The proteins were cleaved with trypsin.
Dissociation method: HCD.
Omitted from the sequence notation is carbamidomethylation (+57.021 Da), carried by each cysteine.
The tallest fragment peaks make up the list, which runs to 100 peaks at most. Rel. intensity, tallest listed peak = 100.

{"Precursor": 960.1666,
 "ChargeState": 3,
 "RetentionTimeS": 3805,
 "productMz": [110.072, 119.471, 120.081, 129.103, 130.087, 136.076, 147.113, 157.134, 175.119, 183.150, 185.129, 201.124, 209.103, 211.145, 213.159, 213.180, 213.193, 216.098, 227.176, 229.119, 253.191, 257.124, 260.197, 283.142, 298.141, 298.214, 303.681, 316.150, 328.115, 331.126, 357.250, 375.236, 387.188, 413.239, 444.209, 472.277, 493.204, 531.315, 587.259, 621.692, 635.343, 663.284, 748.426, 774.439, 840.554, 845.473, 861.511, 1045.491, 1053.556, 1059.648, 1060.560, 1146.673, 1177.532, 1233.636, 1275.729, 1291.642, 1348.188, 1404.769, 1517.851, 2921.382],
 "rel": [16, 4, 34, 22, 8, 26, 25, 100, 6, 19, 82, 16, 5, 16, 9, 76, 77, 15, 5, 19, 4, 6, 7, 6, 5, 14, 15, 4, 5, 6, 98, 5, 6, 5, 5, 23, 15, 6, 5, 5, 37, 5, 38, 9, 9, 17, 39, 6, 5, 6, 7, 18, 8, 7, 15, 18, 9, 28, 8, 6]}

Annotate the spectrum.
147.113  y1 +K
260.197  y2 +I
357.250  y3 +P
472.277  y4 +D
635.343  y5 +Y
748.426  y6 +I
861.511  y7 +L
1059.648  y9 +VV
1146.673  y10 +S
1275.729  y11 +E
1404.769  y12 +E
1517.851  y13 +I
1233.636  y21^2
185.129  b2 +AL
298.214  b3 +L
413.239  b4 +D
129.103  y1-H2O
130.087  y1-NH3
157.134  a2
183.150  int. PI-CO
201.124  int. LD-CO
209.103  int. HA
211.145  int. PI
213.159  int. VL
216.098  int. SQ
227.176  int. LL
229.119  int. LD
298.141  int. LDS-H2O
316.150  int. LDS
331.126  int. DSQ
444.209  int. LDSQ
110.072  imm. H
120.081  imm. F
136.076  imm. Y

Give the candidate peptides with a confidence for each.
  ALLDSQFSYQHAIEESVVLIYDPIK: highly likely
  ALLDSQFSYQHAIEESVVLIYDPLK: less likely
Leucine and isoleucine cannot be told apart here.
Likely interfering peptide: ATQQPFDVSAFNASYSDSGLFGIYTISQATAAGDVIK/4 at m/z 960.97, with y5 531.315, y8 774.439, y9 845.473, b10 1045.491, y11 1060.560